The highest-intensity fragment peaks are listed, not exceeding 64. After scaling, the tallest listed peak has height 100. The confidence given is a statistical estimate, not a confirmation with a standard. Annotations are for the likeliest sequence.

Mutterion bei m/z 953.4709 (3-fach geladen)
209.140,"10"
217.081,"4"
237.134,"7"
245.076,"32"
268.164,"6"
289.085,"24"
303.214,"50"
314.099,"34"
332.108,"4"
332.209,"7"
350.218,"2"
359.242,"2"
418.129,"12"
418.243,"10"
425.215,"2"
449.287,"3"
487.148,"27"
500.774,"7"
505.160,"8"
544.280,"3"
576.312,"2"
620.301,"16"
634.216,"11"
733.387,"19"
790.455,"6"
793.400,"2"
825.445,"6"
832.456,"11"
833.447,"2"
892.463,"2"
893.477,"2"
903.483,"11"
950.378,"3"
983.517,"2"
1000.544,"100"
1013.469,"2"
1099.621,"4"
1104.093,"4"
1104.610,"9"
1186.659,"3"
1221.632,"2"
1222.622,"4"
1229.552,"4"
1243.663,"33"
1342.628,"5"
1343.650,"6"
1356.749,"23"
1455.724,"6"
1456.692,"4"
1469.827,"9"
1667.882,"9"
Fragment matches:
303.21 y2
418.24 y3
620.30 y5
733.39 y6
832.46 y7
903.48 y8
1000.54 y9
500.77 y9++
1099.62 y10
1186.66 y11
1243.66 y12
1356.75 y13
1469.83 y14
1104.09 y21++
289.09 b2
418.13 b3
505.16 b4
950.38 b8
1342.63 b25++
983.52 y9-NH3
487.15 b4-H2O
634.22 b5-H2O
217.08 int(ES)
245.08 int(DE)
268.16 int(VPA)
314.10 int(DES-H2O)
332.11 int(DES)
425.22 int(SSHL)
Rank 1: (ac)-MDESFANLQSSHLLGSVPAVISDDKR (secure, 99%)
Molecular formula: C122H196N34O43S
Intensity explained: 83%
Bonds covered: 18 of 25
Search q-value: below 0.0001
Residues whose order the peaks leave open: M1-D2, A6-L8, Q9-H12, S22-D23

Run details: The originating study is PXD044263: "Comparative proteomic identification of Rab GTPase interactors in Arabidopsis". Sample species: Arabidopsis thaliana. Conditions of this sample: strain: Col-0; material: roots; treatment: naphthyl acetic acid; dose: 5 µM; time: 3 days after treatment (17 days growth); medium: 0.3x Murashige and Skoog, 1% sucrose, liquid; extract: anti-GFP co-immunoprecipitation of crosslinked microsomes. The digest was prepared with trypsin. The experiment used Q Exactive as its mass spectrometer.